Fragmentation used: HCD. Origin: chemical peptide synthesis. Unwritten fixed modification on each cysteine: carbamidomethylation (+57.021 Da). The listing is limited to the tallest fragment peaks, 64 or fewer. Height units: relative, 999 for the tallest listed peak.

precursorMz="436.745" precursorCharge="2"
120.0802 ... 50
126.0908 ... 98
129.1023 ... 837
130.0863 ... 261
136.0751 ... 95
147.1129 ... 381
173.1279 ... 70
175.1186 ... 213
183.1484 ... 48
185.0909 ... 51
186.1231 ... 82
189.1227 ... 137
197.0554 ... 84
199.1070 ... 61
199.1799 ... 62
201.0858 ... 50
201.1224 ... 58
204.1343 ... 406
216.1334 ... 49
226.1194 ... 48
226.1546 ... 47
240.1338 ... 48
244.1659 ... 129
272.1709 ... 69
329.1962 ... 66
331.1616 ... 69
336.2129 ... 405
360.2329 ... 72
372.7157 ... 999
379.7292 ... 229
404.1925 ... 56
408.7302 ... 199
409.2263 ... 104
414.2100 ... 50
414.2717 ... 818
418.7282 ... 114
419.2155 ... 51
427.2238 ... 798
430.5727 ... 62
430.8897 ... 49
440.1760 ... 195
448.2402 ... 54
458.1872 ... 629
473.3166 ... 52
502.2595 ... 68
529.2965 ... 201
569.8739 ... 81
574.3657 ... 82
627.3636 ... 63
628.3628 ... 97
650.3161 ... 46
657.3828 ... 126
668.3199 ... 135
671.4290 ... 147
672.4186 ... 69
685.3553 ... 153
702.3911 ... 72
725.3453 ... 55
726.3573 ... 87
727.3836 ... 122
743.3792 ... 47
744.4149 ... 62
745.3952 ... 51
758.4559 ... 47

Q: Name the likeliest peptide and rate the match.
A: QSKDPLGK
Estimated confidence: 99%

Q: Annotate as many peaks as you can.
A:
372.7157: y_7++
129.1023: y_1-H2O
414.2717: y_4
204.1343: y_2
147.1129: y_1
130.0863: y_1-NH3
529.2965: y_5
657.3828: y_6
186.1231: y_2-H2O
331.1616: int(SKD)
329.1962: y_6++
744.4149: y_7

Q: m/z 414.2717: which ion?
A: Assignment for m/z 414.2717: y_4, i.e. the last 4 residues (PLGK), charge 1+.

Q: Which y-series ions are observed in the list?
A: y1, y2, y4, y5, y6 and y7.